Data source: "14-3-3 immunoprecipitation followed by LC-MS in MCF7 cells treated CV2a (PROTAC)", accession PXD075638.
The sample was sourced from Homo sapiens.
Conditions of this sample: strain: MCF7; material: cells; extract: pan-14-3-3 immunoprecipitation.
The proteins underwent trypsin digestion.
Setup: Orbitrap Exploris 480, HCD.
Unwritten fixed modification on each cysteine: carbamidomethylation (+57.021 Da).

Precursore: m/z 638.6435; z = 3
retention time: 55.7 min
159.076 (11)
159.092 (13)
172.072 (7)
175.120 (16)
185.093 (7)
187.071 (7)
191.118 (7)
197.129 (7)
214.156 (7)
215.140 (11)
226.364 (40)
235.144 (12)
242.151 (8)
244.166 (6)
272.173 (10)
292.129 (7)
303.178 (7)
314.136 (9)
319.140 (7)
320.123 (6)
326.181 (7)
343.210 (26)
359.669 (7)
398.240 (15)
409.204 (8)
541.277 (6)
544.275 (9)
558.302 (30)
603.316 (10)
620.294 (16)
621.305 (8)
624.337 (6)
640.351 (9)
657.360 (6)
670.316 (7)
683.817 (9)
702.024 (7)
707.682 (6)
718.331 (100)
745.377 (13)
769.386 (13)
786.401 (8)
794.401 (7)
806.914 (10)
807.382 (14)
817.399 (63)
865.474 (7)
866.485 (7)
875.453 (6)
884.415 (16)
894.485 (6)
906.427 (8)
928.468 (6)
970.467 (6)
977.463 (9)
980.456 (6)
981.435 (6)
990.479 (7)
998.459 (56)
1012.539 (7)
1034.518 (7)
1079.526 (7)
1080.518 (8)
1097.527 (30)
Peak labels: 175.120 y1 +R, 343.210 y3 +PA, 558.302 y5 +SQ, 718.331 y6 +C, 359.669 y6²⁺, 817.399 y7 +V, 409.204 y7²⁺, 197.129 b2 +VP, 640.351 b6, 769.386 b7 +E, 884.415 b8 +D, 998.459 b9 +N, 1097.527 b10 +V, 326.181 y3-NH3, 541.277 y5-NH3, 807.382 y14-NH3²⁺, 980.456 b9-H2O, 981.435 b9-NH3, 1079.526 b10-H2O, 970.467 a9, 185.093 internal PS, 159.092 Imm-W
Top candidate: VPSWGLEDNVVCSQPAR
How sure: 0.98
Next best: nothing close
PTMs: only the fixed ones
Formula: C82H128N24O27S
Precursor mass error: -0.8 ppm
Explained intensity: 55%
Source protein: Tax1-binding protein 1 (TAX1BP1, Q86VP1)
Residues: 664-680
Taxon: Homo sapiens
Order not fixed by the main ion series: V1-P2, S3-L6, S13-Q14, P15-A16